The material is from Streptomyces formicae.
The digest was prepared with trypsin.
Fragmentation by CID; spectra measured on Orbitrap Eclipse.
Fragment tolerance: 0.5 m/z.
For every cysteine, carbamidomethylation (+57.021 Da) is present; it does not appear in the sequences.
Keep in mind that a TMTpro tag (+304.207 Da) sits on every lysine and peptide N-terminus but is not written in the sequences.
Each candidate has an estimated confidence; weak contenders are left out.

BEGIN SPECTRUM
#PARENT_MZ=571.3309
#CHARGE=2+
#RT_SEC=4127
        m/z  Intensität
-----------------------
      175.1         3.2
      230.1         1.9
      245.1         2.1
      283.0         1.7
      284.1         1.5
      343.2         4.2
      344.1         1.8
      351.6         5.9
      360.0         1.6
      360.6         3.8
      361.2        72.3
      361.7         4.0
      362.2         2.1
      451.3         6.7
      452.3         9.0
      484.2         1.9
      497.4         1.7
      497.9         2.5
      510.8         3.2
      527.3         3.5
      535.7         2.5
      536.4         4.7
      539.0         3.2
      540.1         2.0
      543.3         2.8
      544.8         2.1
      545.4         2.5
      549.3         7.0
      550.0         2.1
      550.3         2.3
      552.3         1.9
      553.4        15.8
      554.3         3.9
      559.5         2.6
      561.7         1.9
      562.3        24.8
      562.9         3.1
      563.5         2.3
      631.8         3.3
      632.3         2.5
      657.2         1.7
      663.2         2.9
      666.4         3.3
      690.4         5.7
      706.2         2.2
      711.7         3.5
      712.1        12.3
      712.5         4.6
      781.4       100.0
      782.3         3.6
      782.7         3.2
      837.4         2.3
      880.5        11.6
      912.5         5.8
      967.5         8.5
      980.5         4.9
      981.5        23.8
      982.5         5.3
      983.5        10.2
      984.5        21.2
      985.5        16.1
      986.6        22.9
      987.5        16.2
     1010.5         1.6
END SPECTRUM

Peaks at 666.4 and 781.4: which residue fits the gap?
A gap of 115.0 fits aspartate (D), residue mass 115.0.

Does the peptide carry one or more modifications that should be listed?
The answer is no.

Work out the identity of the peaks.
- 175.1: y1
- 245.1: y2-NH3
- 343.2: y3-H2O
- 361.2: y3
- 452.3: b1
- 553.4: b2
- 554.3: b2+i
- 562.3: parent-H2O²⁺
- 666.4: b3
- 690.4: y6
- 781.4: b4
- 782.3: b4+i
- 880.5: b5
- 967.5: b6

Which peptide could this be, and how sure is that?
FTLDVSR
Confidence in the match: 99%